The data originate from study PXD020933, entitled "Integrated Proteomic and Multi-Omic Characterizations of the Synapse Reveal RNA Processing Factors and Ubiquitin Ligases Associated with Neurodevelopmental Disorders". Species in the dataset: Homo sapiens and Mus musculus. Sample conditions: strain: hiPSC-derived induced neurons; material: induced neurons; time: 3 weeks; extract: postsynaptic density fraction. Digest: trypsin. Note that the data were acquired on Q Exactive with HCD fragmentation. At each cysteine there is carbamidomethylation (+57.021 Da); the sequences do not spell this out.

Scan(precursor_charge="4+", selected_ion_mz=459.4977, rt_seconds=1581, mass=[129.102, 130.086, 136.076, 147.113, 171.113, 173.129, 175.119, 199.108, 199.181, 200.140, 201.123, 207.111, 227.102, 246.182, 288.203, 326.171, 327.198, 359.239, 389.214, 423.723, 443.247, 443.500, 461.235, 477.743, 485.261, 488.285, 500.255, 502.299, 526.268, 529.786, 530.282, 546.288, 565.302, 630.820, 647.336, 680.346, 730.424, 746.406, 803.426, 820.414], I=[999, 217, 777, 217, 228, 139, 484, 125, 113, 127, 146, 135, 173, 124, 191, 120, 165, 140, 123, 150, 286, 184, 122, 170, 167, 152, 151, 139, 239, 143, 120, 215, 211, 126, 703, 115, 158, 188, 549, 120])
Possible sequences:
- YAKLTEAAEQNKEAIR 99%
PTMs: none; Monoisotopic mass: 1833.9585 Da; Error: +1.8 ppm; Bonds covered: 8 of 15; Neutral mass: 1833.962 Da
Peak assignments:
175.119	y1
288.203	y2
359.239	y3
488.285	y4
730.424	y6
529.786	y9(2+)
565.302	y10(2+)
680.346	y12(2+)
389.214	b7(2+)
485.261	y8-H2O(2+)
207.111	a2
136.076	imm. Y